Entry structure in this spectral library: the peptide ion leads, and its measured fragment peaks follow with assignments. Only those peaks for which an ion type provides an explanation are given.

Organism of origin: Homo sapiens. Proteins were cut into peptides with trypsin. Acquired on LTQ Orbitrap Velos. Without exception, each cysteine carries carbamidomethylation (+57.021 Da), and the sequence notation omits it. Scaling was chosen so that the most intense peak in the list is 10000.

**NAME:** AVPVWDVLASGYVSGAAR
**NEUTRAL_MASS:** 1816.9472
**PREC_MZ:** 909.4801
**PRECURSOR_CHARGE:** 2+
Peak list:
136.075 ... 508 imm. Y
143.118 ... 1190 a2
158.092 ... 283 y1-NH3
159.092 ... 3052 imm. W
169.133 ... 6860 internal VP-CO
171.112 ... 754 b2
175.119 ... 1947 y1
187.108 ... 238 internal VS
197.128 ... 5435 internal VP
216.097 ... 257 internal ASG
229.129 ... 225 y2-NH3
246.156 ... 538 y2
268.166 ... 1597 b3
287.135 ... 262 internal SGAA
302.113 ... 3088 internal WD
308.124 ... 618 internal SGY
357.188 ... 222 y4-NH3
367.234 ... 462 b4
374.214 ... 843 y4
383.205 ... 1931 internal PVW
399.224 ... 280 internal DVLA
401.181 ... 2451 internal VWD
444.221 ... 893 y5-NH3
461.246 ... 1740 y5
498.234 ... 9507 internal PVWD
553.312 ... 486 b5
560.311 ... 1024 y6
597.302 ... 2500 internal PVWDV
640.344 ... 217 a6
668.342 ... 569 b6
710.390 ... 875 internal PVWDVL
723.378 ... 826 y7
780.398 ... 3845 y8
849.426 ... 224 y9-H2O
867.430 ... 8037 y9
920.461 ... 519 y10-H2O
938.467 ... 10000 y10
1051.551 ... 9707 y11
1150.617 ... 4265 y12
1248.627 ... 477 y13-NH3
1265.647 ... 5054 y13
1451.726 ... 5229 y14
1550.804 ... 654 y15
Chance of being right: 0.99